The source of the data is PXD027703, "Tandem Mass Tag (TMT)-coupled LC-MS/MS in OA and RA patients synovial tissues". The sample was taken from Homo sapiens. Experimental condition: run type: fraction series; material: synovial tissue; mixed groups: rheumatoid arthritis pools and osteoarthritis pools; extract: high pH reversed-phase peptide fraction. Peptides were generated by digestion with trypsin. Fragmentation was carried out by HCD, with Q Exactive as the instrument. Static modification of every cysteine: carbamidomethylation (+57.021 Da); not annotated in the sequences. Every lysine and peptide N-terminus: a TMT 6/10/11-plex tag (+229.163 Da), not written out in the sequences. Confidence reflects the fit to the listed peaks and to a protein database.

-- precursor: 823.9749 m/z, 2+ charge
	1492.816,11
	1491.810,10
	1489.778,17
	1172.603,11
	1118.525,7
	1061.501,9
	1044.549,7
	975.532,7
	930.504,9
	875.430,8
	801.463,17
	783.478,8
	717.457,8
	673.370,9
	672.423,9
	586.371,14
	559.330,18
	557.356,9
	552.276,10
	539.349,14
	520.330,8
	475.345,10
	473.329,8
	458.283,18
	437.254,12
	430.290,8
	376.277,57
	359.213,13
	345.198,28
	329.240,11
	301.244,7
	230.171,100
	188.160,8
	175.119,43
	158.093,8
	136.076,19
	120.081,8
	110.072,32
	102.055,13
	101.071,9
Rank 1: DLTLEENQVK
Match confidence: 99%
Alternative assignments: none in contention
Mods: only the fixed ones
Elemental formula: C66[13C]8H125N15[15N]2O24
Calculated mass: 1645.9292 Da
Protein: Structural maintenance of chromosomes protein 1A (SMC1A, Q14683)
Taxon: Homo sapiens
Ions assigned:
mz,ion
376.277,y1
475.345,y2
975.532,y6
345.198,b1
458.283,b2
559.330,b3
672.423,b4
801.463,b5
930.504,b6
1044.549,b7
1172.603,b8
586.371,y3-NH3
430.290,a2
101.071,immonium Q
102.055,immonium E
230.171,whole tag